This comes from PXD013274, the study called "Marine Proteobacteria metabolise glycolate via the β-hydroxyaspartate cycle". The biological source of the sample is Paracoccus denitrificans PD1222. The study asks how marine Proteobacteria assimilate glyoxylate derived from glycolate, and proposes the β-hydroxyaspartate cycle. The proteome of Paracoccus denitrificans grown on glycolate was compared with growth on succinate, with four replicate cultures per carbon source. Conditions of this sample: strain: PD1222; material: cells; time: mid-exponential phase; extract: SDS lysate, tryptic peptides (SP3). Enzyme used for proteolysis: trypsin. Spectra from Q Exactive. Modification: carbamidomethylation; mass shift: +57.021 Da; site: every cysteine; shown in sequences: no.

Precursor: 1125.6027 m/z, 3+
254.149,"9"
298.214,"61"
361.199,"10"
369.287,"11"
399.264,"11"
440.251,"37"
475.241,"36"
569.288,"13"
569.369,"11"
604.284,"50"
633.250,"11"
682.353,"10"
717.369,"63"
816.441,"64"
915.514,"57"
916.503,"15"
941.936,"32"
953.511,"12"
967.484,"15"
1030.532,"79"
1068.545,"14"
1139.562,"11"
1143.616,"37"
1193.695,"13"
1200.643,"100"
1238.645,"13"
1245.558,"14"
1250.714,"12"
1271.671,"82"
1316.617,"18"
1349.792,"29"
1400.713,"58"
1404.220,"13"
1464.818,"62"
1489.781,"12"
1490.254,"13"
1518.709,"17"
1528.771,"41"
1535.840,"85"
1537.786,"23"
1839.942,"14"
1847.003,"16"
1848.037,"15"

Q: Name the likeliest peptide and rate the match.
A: LLAVTAPERLEGVDAPTLQEAGLDVVLENWR
ID confidence: secure, 99%
Not ruled out: none

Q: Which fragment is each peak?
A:
b3 298.214
y2 361.199
internal-PTLQ 440.251
y3 475.241
b6 569.369
y4 604.284
internal-PERLEG 682.353
y5 717.369
y6 816.441
y7 915.514
y8 1030.532
y9 1143.616
b11 1193.695
y10 1200.643
b12 1250.714
y11 1271.671
b13 1349.792
y12 1400.713
b14 1464.818
y27^2 1489.781
y13 1528.771
b15 1535.840
y16 1839.942
b18 1847.003

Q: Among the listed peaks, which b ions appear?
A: b3, b6, b11, b12, b13, b14, b15 and b18.

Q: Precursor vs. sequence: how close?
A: Referenced to the computed m/z of 1125.6033, the error is -0.6 ppm.

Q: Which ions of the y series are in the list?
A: y2, y3, y4, y5, y6, y7, y8, y9, y10, y11, y12, y13, y16 and y27.

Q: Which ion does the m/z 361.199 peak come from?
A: The ion y2 accounts for m/z 361.199: the last 2 residues (WR), charge 1+.